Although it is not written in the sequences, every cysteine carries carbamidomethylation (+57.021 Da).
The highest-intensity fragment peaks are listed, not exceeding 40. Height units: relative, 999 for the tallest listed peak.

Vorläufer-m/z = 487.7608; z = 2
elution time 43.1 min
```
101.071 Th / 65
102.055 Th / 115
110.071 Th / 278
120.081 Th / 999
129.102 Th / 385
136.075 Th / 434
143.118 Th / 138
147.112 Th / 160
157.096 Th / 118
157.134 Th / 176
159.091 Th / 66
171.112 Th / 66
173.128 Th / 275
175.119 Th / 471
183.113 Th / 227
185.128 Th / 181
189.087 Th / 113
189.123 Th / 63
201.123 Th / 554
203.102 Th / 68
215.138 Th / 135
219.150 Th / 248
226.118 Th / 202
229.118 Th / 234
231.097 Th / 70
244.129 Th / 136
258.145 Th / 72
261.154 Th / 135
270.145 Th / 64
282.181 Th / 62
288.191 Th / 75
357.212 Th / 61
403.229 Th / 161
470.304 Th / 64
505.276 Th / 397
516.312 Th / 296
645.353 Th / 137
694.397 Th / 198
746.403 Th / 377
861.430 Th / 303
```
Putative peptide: LDTELLDR, very strong, 99%
Calculated mass: 973.5080 Da
Precursor error: -1.0 ppm
Share of listed intensity explained: 32%
Bonds covered: 6 of 7
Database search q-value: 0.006
Neutral mass: 973.507 Da
Ion assignments: {"y1": 175.12, "y3": 403.23, "y4": 516.31, "y5": 645.35, "y6": 746.40, "y7": 861.43, "b2": 229.12, "a2": 201.12, "imm E": 102.06}

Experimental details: The protein sample was treated with trypsin for digestion. The peptides were measured on Q Exactive.